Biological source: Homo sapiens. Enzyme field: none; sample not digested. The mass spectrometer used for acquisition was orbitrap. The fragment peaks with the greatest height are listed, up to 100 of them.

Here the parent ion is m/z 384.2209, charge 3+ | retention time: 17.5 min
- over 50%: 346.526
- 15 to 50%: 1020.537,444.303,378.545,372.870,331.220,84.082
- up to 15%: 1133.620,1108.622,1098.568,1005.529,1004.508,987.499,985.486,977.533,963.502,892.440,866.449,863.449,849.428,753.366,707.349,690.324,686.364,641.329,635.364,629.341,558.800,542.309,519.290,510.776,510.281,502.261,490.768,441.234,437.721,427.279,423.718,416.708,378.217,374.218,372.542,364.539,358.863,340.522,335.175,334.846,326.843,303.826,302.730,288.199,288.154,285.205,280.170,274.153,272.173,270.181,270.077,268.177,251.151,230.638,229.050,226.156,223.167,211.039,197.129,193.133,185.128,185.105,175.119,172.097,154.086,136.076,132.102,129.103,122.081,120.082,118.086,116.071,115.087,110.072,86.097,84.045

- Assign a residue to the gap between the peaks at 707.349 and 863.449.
  The spacing of 156.100 matches arginine (R), whose residue mass is 156.101.

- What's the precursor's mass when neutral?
  That works out to 1149.641 Da: (m/z − 1.00728) × 3.

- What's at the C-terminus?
  Residue: leucine or isoleucine (L/I).

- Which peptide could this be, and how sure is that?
  1. KRYGSDRRL	99%

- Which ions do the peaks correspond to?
  444.303 [y3], 378.545 [p-17^3+], 84.082 [imm. K-17], 866.449 [y7], 1005.529 [y8-17], 707.349 [b6], 378.217 [p-18^3+], 136.076 [imm. Y], 86.097 [imm. L/I], 863.449 [b7], 849.428 [y7-17], 268.177 [b2-17], 427.279 [y3-17], 288.199 [y2], 542.309 [y4-17], 690.324 [b6-17], 686.364 [y6-17], 285.205 [b2], 280.170 [y4^2+], 510.281 [b8^2+], 629.341 [y5-17], 423.718 [b7-17^2+], 132.102 [y1], 288.154 [b5-17^2+]

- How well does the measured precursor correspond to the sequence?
  m/z (calc) = 384.2195; error = +3.6 ppm.

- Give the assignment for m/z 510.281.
  The signal at m/z 510.281 corresponds to b8^2+, namely the first 8 residues (KRYGSDRR), charge 2+.

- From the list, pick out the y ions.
  y1, y2, y3, y4 and y7.